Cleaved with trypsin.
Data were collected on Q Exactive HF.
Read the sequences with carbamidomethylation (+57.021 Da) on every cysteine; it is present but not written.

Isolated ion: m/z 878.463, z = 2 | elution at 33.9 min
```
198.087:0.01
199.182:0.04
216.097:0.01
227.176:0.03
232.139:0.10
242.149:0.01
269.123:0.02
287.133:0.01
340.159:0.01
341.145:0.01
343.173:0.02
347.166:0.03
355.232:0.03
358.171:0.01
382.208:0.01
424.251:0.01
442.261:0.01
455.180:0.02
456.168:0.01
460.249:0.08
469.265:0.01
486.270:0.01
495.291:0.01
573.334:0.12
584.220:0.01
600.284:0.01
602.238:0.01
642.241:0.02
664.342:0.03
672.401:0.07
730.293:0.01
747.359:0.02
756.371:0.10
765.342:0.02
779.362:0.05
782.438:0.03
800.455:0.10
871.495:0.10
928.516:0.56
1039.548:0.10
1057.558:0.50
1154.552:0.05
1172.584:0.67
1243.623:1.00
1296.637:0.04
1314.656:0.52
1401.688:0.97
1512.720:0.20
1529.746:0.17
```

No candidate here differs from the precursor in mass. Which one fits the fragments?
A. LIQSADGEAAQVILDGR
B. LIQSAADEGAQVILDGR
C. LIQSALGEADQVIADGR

B
b and y ions matched to peaks: 14 for A, 17 for B and 9 for C.

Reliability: 99%
Peak annotations: 1243.623: y12; 1401.688: y14; 1172.584: y11; 928.516: y9; 1314.656: y13; 1057.558: y10; 1512.720: y15-NH3; 1529.746: y15; 573.334: y5; 756.371: y15-H2O^2; 800.455: y7; 232.139: y2; 1039.548: y10-H2O; 871.495: y8; 460.249: y4; 672.401: y6; 199.182: a2; 1296.637: y13-H2O; 355.232: b3; 347.166: y3; 227.176: b2; 269.123: internal QSA-H2O; 424.251: b4-H2O; 198.087: internal QS-H2O; 495.291: b5-H2O; 216.097: internal QS; 287.133: internal QSA; 442.261: b4; 242.149: internal IQ; 358.171: internal QSAA